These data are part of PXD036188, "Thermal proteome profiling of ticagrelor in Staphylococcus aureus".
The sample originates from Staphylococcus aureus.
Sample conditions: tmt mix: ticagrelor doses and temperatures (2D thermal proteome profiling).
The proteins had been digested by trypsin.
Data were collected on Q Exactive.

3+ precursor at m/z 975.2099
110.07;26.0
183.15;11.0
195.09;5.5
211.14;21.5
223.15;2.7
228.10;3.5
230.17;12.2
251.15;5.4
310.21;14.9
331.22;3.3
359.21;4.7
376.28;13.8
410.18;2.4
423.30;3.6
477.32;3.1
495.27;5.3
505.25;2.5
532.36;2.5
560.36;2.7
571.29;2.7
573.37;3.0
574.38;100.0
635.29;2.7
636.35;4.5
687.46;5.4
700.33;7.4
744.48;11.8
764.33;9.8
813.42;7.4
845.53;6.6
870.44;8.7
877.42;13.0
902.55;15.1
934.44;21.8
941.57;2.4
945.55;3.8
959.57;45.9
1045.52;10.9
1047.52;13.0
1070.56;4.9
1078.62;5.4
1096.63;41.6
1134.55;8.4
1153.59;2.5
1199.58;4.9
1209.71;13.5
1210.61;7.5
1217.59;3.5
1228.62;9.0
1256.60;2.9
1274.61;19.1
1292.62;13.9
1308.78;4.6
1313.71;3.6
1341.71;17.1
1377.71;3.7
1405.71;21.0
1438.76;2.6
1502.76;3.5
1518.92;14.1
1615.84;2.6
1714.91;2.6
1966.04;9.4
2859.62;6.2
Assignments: 376.28 is y1+ +K[TMT6plex] | 477.32 is y2+ +T | 574.38 is y3+ +P | 687.46 is y4+ +I | 744.48 is y5+ +G | 845.53 is y6+ +T | 902.55 is y7+ +G | 959.57 is y8+ +G | 1096.63 is y9+ +H | 1209.71 is y10+ +L | 1308.78 is y11+ +V | 1518.92 is y13+ +PL | 359.21 is b1+ +[TMT6plex]-E | 635.29 is b3+ +M[Oxidation]E | 764.33 is b4+ +E | 877.42 is b5+ +I | 934.44 is b6+ +G | 1047.52 is b7+ +L | 1134.55 is b8+ +S | 1292.62 is b10+ +TG | 1405.71 is b11+ +L | 1502.76 is b12+ +P | 1615.84 is b13+ +L | 1714.91 is b14+ +V | 941.57 is y8-H2O+ | 1078.62 is y9-H2O+ | 571.29 is b3-CH4SO+ | 700.33 is b4-CH4SO+ | 813.42 is b5-CH4SO+ | 870.44 is b6-CH4SO+ | 1070.56 is b8-CH4SO+ | 1217.59 is b9-H2O+ | 1228.62 is b10-CH4SO+ | 1274.61 is b10-H2O+ | 1341.71 is b11-CH4SO+ | 1438.76 is b12-CH4SO+ | 331.22 is a1+ | 1377.71 is a11+ | 183.15 is internal-LP-CO | 195.09 is internal-HG | 211.14 is internal-LP | 223.15 is internal-LH-CO | 251.15 is internal-LH | 310.21 is internal-PLV | 423.30 is internal-LPLV | 560.36 is internal-PLVLH | 110.07 is Imm-H | 230.17 is whole tag
Suggested sequence: [TMT6plex]-EM[Oxidation]EEIGLSTGLPLVLHGGTGIPTK[TMT6plex] 99%
Chemical formula: C124[13C]8H221N29[15N]2O40S
Calculated mass: 2922.6142 Da
Mass error: -2.2 ppm
Share of listed intensity explained: 89%
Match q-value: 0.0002
Protein's organism: Staphylococcus aureus
Neutral mass: 2922.608 Da